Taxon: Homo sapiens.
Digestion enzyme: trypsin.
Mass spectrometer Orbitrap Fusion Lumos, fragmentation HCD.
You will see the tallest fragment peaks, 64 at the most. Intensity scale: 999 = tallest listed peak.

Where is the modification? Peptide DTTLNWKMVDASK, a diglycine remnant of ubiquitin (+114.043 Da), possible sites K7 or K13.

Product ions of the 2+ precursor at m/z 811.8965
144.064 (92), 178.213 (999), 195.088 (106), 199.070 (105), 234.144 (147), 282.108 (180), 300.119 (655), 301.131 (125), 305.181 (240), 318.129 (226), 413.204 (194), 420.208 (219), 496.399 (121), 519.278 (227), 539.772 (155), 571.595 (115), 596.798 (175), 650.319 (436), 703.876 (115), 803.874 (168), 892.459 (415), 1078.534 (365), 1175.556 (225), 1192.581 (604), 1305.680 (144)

It is on K7, making the peptide DTTLNWK[GG]MVDASK. The site that agrees with y3 at 305.181, y5 at 519.278 and y6 at 650.319 is K7 and not K13.

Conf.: firm
Labelled peaks: b2-H2O = 199.070, y2 = 234.144, b3-H2O = 300.119, internal-NW = 301.131, y3 = 305.181, b3 = 318.129, b4-H2O = 413.204, y4 = 420.208, y5 = 519.278, y8++ = 539.772, y9++ = 596.798, y6 = 650.319, y7 = 892.459, y8 = 1078.534, y9-NH3 = 1175.556, y9 = 1192.581, y10 = 1305.680